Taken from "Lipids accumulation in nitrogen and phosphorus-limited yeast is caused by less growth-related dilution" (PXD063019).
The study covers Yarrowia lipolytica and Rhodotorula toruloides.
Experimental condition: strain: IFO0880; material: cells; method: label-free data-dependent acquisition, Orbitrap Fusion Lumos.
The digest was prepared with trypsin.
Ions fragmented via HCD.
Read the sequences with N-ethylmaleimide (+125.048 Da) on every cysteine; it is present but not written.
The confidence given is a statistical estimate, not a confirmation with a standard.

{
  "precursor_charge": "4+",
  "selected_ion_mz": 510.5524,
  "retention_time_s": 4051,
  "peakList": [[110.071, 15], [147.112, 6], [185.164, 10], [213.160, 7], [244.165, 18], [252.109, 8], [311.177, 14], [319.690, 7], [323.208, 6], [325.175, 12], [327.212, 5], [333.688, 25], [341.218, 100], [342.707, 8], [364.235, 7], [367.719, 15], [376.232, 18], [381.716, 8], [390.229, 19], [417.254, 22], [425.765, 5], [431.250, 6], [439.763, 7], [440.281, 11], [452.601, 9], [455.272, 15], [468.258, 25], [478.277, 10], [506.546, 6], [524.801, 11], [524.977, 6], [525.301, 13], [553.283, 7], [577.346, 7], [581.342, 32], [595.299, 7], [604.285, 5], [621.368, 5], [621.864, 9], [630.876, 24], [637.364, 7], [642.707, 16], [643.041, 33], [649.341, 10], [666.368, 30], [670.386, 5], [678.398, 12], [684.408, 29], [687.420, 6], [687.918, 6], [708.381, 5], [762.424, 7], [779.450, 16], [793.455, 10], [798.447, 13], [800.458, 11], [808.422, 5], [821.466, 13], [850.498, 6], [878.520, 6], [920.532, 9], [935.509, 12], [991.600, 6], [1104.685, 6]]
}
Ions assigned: 147.112 is y1 +K, 244.165 is y2 +P, 341.218 is y3 +P, 684.408 is y6 +PFV, 342.707 is y6^2, 798.447 is y7 +N, 935.509 is y8 +H, 468.258 is y8^2, 524.801 is y9^2 +I, 581.342 is y10^2 +L, 630.876 is y11^2 +V, 687.420 is y12^2 +L, 642.707 is y17^3, 327.212 is b3 +LGR, 455.272 is b4 +Q, 666.368 is b6 +PN, 333.688 is b6^2, 779.450 is b7 +L, 390.229 is b7^2, 878.520 is b8 +V, 439.763 is b8^2, 991.600 is b9 +L, 1104.685 is b10 +I, 678.398 is b12^2 +HN, 452.601 is b12^3, 800.458 is b14^2 +PF, 323.208 is y3-H2O, 649.341 is b6-NH3, 325.175 is b6-NH3^2, 762.424 is b7-NH3, 381.716 is b7-NH3^2, 431.250 is b8-NH3^2, 185.164 is LV-CO internal, 213.160 is LV internal, 252.109 is HN internal, 364.235 is LIH internal, 478.277 is LIHN internal, 110.071 is H immonium, 525.301 is y9^2 13C, 643.041 is y17^3 13C, 687.918 is y12^2 13C
Proposed sequence: LGRQPNLVLIHNPFVPPK (firm, 99%)
Elemental formula: C96H155N27O22
Calculated monoisotopic mass: 2038.1840 Da
Mass error: -1.7 ppm
Share of listed intensity explained: 75%
Bond coverage: 14 of 17
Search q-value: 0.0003
Measured neutral mass: 2038.180 Da